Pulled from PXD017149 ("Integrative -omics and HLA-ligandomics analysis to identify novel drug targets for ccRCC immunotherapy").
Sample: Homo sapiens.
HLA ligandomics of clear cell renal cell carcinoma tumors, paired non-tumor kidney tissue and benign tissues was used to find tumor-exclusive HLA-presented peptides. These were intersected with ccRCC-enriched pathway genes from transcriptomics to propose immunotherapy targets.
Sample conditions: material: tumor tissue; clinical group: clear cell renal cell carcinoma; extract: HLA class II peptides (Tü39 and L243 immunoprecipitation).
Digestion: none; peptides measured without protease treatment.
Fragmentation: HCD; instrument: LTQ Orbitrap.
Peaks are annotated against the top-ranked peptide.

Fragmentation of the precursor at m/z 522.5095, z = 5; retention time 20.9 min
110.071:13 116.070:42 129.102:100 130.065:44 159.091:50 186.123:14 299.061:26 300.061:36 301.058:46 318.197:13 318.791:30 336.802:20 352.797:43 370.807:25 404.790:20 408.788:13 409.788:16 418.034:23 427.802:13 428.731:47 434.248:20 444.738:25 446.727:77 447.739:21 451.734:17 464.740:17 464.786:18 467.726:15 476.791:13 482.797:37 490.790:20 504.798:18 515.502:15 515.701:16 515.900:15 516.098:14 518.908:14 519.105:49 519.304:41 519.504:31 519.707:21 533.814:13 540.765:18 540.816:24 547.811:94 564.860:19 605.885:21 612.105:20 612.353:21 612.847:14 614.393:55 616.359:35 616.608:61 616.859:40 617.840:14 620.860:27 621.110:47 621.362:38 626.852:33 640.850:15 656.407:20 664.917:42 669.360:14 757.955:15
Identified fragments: 564.860 (y8++) | 614.393 (y9++) | 664.917 (y10++) | 757.955 (y11++) | 434.248 (b7++) | 490.790 (b8++) | 547.811 (b9++) | 640.850 (b10++) | 129.102 (y1-H2O) | 605.885 (y9-NH3++) | 656.407 (y10-NH3++) | 518.908 (precursor-H2O^5) | 519.105 (precursor-NH3^5) | 110.071 (imm. H) | 159.091 (imm. W) | 519.304 (precursor-NH3^5 isotope) | 519.504 (precursor-NH3^5 2nd isotope) | 519.707 (precursor-NH3^5 3rd isotope)
Candidate sequences:
  SKRNPRQINWTVLYRRKHKK (confidence 0.90)
Molecular formula: C116H194N42O27
Explained intensity: 35%
Protein's organism: Homo sapiens
Observed mass: 2607.511 Da
Order not shown by the fragments: S1-Q7, L13-K20